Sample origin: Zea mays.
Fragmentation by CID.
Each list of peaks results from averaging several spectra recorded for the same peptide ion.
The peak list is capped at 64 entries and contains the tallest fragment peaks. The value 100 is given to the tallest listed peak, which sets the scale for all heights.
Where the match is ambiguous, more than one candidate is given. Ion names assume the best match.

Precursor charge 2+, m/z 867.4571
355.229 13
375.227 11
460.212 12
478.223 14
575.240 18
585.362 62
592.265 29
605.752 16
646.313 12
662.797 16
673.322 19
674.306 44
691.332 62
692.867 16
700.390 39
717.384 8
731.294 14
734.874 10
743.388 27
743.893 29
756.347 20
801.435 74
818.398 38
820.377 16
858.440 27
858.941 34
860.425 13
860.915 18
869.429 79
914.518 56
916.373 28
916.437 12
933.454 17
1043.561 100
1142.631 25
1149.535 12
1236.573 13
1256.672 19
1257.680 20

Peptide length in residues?
15 residues long.

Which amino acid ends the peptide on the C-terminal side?
R, arginine.

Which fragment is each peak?
* 375.23 = y3
* 460.21 = b4-H2O
* 478.22 = b4
* 575.24 = b5-NH3
* 585.36 = y5
* 592.27 = b5
* 673.32 = b6-H2O
* 674.31 = b6-NH3
* 691.33 = b6
* 692.87 = y12++
* 700.39 = y6
* 734.87 = y13-NH3++
* 743.39 = y13++
* 743.89 = y13++ 13C
* 801.44 = y7
* 820.38 = b7
* 858.44 = precursor-H2O++
* 858.94 = precursor-NH3++
* 914.52 = y8
* 916.44 = b8-NH3
* 933.45 = b8
* 1043.56 = y9
* 1142.63 = y10
* 1149.54 = b10
* 1256.67 = y11
* 1257.68 = y11 13C

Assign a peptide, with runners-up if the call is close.
- TFTQNVELTDPIISR, probability 0.99

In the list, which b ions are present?
b4, b5, b6, b7, b8 and b10.

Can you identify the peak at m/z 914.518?
m/z: 914.518 | Ion: y8 | Description: the last 8 residues (LTDPIISR), charge 1+

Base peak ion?
You are looking at y9 at m/z 1043.561, which corresponds to the last 9 residues (ELTDPIISR), charge 1+.

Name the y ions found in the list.
y3, y5, y6, y7, y8, y9, y10, y11, y12 and y13.